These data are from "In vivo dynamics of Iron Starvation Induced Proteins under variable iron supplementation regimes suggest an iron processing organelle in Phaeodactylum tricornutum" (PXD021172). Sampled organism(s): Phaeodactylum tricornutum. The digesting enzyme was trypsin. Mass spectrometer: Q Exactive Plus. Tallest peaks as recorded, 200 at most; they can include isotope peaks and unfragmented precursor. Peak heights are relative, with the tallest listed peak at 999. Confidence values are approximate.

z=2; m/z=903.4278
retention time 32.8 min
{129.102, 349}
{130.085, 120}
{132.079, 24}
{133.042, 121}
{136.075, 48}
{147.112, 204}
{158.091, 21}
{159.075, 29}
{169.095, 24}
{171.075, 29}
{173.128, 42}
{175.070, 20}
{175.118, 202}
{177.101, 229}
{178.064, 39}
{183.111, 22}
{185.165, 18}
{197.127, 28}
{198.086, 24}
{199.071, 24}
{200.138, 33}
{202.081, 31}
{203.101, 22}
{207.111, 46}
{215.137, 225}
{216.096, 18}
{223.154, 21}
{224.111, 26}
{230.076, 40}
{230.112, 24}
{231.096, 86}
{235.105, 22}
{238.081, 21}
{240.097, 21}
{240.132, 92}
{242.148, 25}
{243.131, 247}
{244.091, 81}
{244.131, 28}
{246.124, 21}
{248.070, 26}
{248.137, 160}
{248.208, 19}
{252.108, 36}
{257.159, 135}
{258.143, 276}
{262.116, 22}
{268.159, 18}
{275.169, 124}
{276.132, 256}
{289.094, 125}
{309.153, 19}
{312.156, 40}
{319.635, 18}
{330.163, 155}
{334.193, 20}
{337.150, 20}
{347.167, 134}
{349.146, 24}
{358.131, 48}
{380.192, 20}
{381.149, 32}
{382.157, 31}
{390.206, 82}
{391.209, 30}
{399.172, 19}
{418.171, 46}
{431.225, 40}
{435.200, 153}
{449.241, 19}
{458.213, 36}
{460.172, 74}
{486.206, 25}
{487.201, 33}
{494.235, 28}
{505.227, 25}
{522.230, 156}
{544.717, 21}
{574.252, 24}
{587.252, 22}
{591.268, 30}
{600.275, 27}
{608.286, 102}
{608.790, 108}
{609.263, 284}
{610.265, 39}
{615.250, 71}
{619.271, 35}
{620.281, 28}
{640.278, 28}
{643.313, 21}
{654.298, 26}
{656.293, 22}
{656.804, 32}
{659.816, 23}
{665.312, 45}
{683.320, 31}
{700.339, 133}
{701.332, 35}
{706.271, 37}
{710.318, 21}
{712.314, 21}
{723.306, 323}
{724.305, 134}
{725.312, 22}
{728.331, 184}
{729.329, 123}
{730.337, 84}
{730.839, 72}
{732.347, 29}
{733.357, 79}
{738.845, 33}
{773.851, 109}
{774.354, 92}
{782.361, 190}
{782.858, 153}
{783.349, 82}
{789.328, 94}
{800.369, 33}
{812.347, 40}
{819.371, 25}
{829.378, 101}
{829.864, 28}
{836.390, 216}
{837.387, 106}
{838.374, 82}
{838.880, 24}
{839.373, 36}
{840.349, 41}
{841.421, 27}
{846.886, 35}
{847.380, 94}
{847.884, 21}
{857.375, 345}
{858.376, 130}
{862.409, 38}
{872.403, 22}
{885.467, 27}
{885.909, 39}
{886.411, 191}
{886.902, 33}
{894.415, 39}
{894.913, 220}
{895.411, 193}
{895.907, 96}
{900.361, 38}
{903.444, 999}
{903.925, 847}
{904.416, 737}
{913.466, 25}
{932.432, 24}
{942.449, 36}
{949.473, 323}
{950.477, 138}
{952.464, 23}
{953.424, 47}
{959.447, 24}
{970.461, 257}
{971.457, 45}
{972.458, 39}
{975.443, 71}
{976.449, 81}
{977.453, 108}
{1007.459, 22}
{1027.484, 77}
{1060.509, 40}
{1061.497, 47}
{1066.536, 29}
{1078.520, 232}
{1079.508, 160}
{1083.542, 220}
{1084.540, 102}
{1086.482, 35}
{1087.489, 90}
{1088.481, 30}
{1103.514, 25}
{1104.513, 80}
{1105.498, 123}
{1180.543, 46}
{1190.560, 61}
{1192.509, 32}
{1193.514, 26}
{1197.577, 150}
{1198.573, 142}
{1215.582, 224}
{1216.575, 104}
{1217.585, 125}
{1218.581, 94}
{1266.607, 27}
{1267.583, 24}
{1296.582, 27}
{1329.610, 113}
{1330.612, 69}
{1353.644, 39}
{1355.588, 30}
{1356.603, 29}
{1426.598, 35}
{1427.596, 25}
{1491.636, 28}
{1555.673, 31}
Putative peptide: LESFNHELLNSSC(+57.02)QK (0.99)
Chemical formula: C76H120N22O27S
Monoisotopic mass: 1804.8414 Da
Precursor error: -0.2 ppm
Source protein: Small ribosomal subunit protein uS10c (rps10, A0T0K7)
Taxon: Phaeodactylum tricornutum
Measured neutral mass: 1804.841 Da
Order not shown by the fragments: none
Fragment assignments:
m/z 147.112: y1 +K
m/z 275.169: y2 +Q
m/z 435.200: y3 +C(+57.02)
m/z 522.230: y4 +S
m/z 609.263: y5 +S
m/z 723.306: y6 +N
m/z 836.390: y7 +L
m/z 949.473: y8 +L
m/z 1078.520: y9 +E
m/z 1215.582: y10 +H
m/z 608.286: y10^2
m/z 1329.610: y11 +N
m/z 665.312: y11^2
m/z 738.845: y12^2 +F
m/z 782.361: y13^2 +S
m/z 846.886: y14^2 +E
m/z 243.131: b2 +LE
m/z 330.163: b3 +S
m/z 591.268: b5 +FN
m/z 728.331: b6 +H
m/z 857.375: b7 +E
m/z 970.461: b8 +L
m/z 1083.542: b9 +L
m/z 1197.577: b10 +N
m/z 129.102: y1-H2O
m/z 130.085: y1-NH3
m/z 257.159: y2-H2O
m/z 258.143: y2-NH3
m/z 418.171: y3-NH3
m/z 706.271: y6-NH3
m/z 819.371: y7-NH3
m/z 932.432: y8-NH3
m/z 1060.509: y9-H2O
m/z 1061.497: y9-NH3
m/z 656.804: y11-NH3^2
m/z 773.851: y13-NH3^2
m/z 838.374: y14-NH3^2
m/z 312.156: b3-H2O
m/z 574.252: b5-NH3
m/z 710.318: b6-H2O
m/z 840.349: b7-NH3
m/z 953.424: b8-NH3
m/z 1180.543: b10-NH3
m/z 1266.607: b11-H2O
m/z 1267.583: b11-NH3
m/z 1353.644: b12-H2O
m/z 215.137: a2
m/z 700.339: a6
m/z 829.378: a7
m/z 894.415: prec-H2O^2
m/z 894.913: prec-NH3^2
m/z 175.070: int(SS)
m/z 202.081: int(NS)
m/z 207.111: int(SF-CO)
m/z 235.105: int(SF)
m/z 248.070: int(SC(+57.02))
m/z 252.108: int(NH)
m/z 262.116: int(FN)
m/z 289.094: int(C(+57.02)Q)
m/z 349.146: int(SFN)
m/z 380.192: int(HEL)
m/z 381.149: int(NHE)
m/z 399.172: int(FNH)
m/z 486.206: int(SFNH)
m/z 494.235: int(NHEL)
m/z 133.042: immonium C(cam)
m/z 608.790: y10^2 13C
m/z 610.265: y5 13C
m/z 724.305: y6 13C
m/z 725.312: y6 13C2
m/z 729.329: b6 13C
m/z 730.337: b6 13C2
m/z 774.354: y13-NH3^2 13C
m/z 782.858: y13^2 13C
m/z 837.387: y7 13C
m/z 838.880: y14-NH3^2 13C
m/z 858.376: b7 13C
m/z 895.411: prec-NH3^2 13C
m/z 895.907: prec-NH3^2 13C2
m/z 950.477: y8 13C
m/z 971.457: b8 13C
m/z 972.458: b8 13C2
m/z 1084.540: b9 13C
m/z 1198.573: b10 13C
m/z 1216.575: y10 13C
m/z 1217.585: y10 13C2
m/z 1218.581: y10 13C3
m/z 1330.612: y11 13C